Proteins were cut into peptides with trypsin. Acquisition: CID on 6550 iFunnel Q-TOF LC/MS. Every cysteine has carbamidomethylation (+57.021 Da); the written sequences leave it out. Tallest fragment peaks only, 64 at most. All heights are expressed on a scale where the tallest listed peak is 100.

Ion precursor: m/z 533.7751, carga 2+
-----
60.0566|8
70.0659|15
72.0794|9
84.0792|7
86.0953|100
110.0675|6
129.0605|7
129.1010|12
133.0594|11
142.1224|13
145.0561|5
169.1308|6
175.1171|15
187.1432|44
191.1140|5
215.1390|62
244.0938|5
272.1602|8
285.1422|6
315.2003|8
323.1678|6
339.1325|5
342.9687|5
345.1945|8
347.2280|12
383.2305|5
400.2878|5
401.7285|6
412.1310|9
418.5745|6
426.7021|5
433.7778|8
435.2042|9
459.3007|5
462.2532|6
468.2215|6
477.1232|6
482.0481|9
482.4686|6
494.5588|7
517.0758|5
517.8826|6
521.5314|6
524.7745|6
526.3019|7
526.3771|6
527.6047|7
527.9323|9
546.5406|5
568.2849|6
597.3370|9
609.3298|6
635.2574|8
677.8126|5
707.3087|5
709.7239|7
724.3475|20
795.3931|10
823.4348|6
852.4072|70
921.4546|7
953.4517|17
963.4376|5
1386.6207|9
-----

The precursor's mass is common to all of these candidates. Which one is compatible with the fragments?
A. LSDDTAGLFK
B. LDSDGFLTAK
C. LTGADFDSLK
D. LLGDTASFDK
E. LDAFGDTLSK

C, that is, LTGADFDSLK. Matching the b and y ions to the spectrum gives 1 for A, 2 for B, 10 for C, 1 for D and 2 for E.

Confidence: very strong, 99%
Peak assignments:
| m/z | ion |
|---|---|
| 84.0792 | K-NH3 immonium |
| 86.0953 | L/I immonium |
| 129.1010 | y1-H2O+ |
| 187.1432 | a2+ |
| 215.1390 | b2+ |
| 244.0938 | internal-GAD |
| 272.1602 | b3+ |
| 347.2280 | y3+ |
| 426.7021 | y8++ |
| 462.2532 | y4+ |
| 468.2215 | y9-H2O++ |
| 524.7745 | prec-H2O++ |
| 609.3298 | y5+ |
| 724.3475 | y6+ |
| 795.3931 | y7+ |
| 852.4072 | y8+ |
| 953.4517 | y9+ |